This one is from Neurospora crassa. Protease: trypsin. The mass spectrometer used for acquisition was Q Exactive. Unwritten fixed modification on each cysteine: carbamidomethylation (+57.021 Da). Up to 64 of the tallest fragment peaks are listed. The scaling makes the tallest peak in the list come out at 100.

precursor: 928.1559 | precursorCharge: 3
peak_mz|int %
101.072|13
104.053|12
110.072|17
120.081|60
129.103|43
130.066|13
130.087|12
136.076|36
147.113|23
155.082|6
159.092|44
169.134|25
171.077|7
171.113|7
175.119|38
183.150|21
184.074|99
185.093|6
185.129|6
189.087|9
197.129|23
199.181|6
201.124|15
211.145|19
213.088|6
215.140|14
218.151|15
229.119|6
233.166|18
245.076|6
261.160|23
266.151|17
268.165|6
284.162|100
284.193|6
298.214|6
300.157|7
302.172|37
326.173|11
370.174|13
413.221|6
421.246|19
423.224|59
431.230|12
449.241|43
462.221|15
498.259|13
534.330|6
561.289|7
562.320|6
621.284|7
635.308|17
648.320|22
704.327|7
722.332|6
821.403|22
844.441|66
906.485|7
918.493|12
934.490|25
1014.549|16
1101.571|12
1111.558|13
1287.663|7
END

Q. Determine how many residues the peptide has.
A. Number of residues: 26.

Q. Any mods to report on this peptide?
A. No, nothing to report.

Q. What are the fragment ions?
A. y1 (147.113), y2 (218.151), y4 (462.221), y5 (561.289), y6 (648.320), y8 (844.441), y10 (1014.549), y11 (1101.571), y12 (1287.663), b2 (189.087), b3 (302.172), b4 (449.241), b5 (562.320), y1-H2O (129.103), y1-NH3 (130.087), y2-NH3 (201.124), b2-H2O (171.077), b3-H2O (284.162), b4-H2O (431.230), a4 (421.246), a5 (534.330), internal PV-CO (169.134), internal GL (171.113), internal IP-CO (183.150), internal DP-CO (185.093), internal PV (197.129), internal IP (211.145), internal DP (213.088), internal TL (215.140), internal ID (229.119), internal LF-CO (233.166), internal DE (245.076), internal LF (261.160), internal GLP (268.165), internal PID (326.173), internal PPID (423.224), internal PVSVD (498.259), internal PPIDPD (635.308), F immonium (120.081), W immonium (159.092)

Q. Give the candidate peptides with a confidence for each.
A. STLFIPPIDPDSVIWSGLPVSVDEAK
How sure: 99%
Next best: nothing close

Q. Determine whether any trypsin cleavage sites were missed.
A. No, none.

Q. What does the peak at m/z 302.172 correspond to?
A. Identity of m/z 302.172: b3 - the first 3 residues (STL), charge 1+.

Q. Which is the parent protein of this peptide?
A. Probable Xaa-Pro aminopeptidase NCU11288 (NCU11288, A7UWH7), residues 89 to 114.

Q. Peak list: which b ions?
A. b2, b3, b4 and b5.